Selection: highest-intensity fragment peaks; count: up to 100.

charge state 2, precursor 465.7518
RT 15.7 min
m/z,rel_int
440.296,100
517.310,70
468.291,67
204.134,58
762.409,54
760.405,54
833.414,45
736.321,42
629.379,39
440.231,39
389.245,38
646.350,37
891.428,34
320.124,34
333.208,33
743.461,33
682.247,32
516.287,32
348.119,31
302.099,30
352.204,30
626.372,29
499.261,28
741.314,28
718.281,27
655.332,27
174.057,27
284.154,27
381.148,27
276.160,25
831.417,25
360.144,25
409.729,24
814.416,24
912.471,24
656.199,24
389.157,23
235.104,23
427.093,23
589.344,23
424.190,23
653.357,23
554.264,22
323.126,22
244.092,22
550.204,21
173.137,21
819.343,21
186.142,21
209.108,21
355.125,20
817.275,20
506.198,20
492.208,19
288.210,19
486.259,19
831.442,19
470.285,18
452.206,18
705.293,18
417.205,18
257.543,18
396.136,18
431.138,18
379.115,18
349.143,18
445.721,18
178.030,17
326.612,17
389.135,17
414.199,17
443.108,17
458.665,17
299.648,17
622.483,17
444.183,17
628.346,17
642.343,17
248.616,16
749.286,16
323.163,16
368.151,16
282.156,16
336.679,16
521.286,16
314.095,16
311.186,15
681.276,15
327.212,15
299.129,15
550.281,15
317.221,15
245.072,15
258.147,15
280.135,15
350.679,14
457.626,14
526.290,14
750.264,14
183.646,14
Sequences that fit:
1) VANEQLTR 0.90
PTMs: none
Mass error: -4.3 ppm
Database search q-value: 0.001
Stretches of unproven order: T7-R8
Fragment ions: y4 = 517.310; y6 = 760.405; y3 = 389.245; y5 = 646.350; b6 = 655.332; y7-NH3 = 814.416; y7 = 831.442; b4 = 414.199; y5-H2O = 628.346

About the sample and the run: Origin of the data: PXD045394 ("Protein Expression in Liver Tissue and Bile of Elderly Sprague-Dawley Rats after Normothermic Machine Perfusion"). The sample derives from Rattus norvegicus. Recorded for this sample: strain: Sprague-Dawley; material: liver tissue. The protein sample was treated with trypsin for digestion. Spectra from impact II.